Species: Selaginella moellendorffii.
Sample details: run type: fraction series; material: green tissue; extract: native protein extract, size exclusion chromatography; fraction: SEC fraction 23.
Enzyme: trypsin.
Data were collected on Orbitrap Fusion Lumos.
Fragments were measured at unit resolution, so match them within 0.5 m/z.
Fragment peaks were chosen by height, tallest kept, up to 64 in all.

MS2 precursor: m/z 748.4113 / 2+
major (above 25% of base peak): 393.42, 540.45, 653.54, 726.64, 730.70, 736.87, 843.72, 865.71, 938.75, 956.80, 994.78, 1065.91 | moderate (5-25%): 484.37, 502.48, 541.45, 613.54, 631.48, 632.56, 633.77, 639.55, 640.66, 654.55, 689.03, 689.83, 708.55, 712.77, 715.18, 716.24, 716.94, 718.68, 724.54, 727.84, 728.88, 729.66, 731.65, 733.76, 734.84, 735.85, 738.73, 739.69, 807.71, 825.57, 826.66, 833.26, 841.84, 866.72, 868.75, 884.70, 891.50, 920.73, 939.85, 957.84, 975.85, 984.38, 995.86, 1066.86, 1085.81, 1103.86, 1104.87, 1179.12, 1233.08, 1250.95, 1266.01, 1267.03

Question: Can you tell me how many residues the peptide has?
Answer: Peptide length = 13 residues.

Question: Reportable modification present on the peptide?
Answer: None to report.

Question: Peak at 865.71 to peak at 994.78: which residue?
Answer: With a residue mass of 129.04, glutamate (E) matches the gap of 129.07.

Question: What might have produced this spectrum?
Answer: TESLAELVLFFAR, probability 99%

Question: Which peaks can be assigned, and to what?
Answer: 393.42 (y3), 484.37 (b5-H2O), 502.48 (b5), 540.45 (y4), 541.45 (y4 13C), 613.54 (b6-H2O), 631.48 (b6), 633.77 (y11^2), 653.54 (y5), 654.55 (y5 13C), 726.64 (b7-H2O), 727.84 (b7-H2O 13C), 739.69 (p-H2O^2), 843.72 (b8), 865.71 (y7), 866.72 (y7 13C), 938.75 (b9-H2O), 939.85 (b9-H2O 13C), 956.80 (b9), 957.84 (b9 13C), 994.78 (y8), 995.86 (y8 13C), 1065.91 (y9), 1066.86 (y9 13C), 1085.81 (b10-H2O), 1103.86 (b10), 1104.87 (b10 13C), 1250.95 (b11), 1266.01 (y11), 1267.03 (y11 13C)

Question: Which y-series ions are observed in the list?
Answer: y3, y4, y5, y7, y8, y9 and y11.

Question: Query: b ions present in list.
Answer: b5, b6, b8, b9, b10 and b11.